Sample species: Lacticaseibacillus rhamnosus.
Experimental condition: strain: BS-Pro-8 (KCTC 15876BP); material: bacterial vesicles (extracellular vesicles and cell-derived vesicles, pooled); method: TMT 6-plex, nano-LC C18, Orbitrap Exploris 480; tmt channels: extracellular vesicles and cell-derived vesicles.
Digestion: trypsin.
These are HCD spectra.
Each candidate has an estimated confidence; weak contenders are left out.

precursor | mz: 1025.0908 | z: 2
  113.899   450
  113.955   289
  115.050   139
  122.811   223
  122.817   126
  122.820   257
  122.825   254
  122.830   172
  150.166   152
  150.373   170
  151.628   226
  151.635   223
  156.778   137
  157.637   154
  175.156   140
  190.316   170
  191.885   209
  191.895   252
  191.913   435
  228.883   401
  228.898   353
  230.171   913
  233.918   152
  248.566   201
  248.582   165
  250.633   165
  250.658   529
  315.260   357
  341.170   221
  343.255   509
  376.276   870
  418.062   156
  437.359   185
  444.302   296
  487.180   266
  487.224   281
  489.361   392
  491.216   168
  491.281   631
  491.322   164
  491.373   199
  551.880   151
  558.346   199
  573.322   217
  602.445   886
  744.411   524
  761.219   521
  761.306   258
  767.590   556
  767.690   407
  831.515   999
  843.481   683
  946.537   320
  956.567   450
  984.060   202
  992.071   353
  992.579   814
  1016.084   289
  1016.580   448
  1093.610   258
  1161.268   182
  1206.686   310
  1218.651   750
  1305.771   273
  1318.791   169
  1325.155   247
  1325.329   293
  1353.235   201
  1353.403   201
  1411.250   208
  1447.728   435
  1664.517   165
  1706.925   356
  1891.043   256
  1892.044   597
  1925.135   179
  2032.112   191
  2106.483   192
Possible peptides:
#1 (tmt)-ITNGEVLFDGGDILK(tmt), 0.99
Theoretical neutral mass: 2048.1560 Da
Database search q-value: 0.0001
Annotated peaks:
  230.171 tag ion
  315.260 a1
  343.255 b1
  376.276 y1
  444.302 b2
  489.361 y2
  558.346 b3
  602.445 y3
  744.411 b5
  831.515 y6
  843.481 b6
  946.537 y7
  956.567 b7
  1016.084 precursor-H2O^2+
  1016.580 precursor-NH3^2+
  1093.610 y8
  1206.686 y9
  1218.651 b9
  1305.771 y10
  1447.728 b12
  1706.925 y14